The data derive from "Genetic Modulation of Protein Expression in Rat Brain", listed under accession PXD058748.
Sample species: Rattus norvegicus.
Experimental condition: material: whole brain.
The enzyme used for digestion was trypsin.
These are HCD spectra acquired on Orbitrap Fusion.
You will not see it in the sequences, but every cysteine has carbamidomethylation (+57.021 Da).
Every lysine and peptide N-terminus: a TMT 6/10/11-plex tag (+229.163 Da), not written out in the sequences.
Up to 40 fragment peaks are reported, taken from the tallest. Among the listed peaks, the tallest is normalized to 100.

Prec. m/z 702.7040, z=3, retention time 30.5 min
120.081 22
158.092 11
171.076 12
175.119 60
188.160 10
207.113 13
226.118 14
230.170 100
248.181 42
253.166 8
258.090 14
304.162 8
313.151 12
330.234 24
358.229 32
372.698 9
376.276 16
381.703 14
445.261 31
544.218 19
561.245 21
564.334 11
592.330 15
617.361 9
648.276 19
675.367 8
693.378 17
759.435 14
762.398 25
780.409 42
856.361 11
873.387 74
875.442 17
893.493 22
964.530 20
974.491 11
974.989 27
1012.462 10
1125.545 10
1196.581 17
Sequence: QSFTSLALRPQSPCER (0.99)
Molecular formula: C87[13C]4H149N26[15N]O28S
Precursor error: +0.5 ppm
Cleavages seen: 12 of 15
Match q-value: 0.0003
Precursor neutral mass: 2105.090 Da
Stretches of unproven order: L8-R9, P10-Q11, P13-C14
Labelled peaks:
imm(F) 120.081
y1-NH3 158.092
y1 175.119
int. PQ 226.118
cleaved tag 230.170
int. PC 258.090
y2 304.162
int. PQS 313.151
a1 330.234
b1 358.229
b2 445.261
y4-NH3 544.218
y4 561.245
a3 564.334
b3 592.330
b9^2+ 617.361
y5 648.276
b4-H2O 675.367
b4 693.378
b5-H2O 762.398
b5 780.409
y7-NH3 856.361
y7 873.387
b6 893.493
b7 964.530
y8-NH3 1012.462
y9-NH3 1125.545
y10-NH3 1196.581